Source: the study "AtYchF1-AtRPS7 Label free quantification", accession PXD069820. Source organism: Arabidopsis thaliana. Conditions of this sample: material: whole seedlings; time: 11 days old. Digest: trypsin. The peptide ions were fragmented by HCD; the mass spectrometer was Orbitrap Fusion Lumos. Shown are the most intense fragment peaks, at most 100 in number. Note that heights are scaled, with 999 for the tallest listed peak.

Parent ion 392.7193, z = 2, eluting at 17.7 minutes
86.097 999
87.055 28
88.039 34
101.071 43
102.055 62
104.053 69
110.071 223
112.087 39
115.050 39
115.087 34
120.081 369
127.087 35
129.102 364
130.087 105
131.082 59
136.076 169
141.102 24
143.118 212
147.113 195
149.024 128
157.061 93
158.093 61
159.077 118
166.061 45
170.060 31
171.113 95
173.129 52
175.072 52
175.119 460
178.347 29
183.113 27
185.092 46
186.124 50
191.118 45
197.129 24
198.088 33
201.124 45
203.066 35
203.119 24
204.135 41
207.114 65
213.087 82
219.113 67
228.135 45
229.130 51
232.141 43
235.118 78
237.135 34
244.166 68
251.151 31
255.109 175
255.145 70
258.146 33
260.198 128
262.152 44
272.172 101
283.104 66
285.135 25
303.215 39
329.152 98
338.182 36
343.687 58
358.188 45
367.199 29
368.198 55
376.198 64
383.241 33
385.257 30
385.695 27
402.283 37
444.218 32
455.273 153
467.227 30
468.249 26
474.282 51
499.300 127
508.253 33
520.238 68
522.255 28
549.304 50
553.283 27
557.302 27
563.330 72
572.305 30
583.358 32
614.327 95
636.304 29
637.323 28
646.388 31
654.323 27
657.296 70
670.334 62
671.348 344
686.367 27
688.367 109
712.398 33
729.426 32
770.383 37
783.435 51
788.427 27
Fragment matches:
ion	m/z
imm(L/I)	86.10
imm(N)	87.06
imm(D)	88.04
imm(R-NH3)	112.09
a2	143.12
y1-NH3	158.09
b2	171.11
y1	175.12
y2-NH3	255.15
a3	258.15
y2	272.17
y3	385.26
y4	499.30
y5	614.33
y6-NH3	654.32
y6	671.35
Best hit: LGDNLPR
Confidence: 99%
PTMs: none
Molecular formula: C33H57N11O11
Calculated mass: 783.4239 Da
Share of listed intensity explained: 34%
Backbone bonds with an ion: 6 of 6
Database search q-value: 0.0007
Residues the ladder does not order: none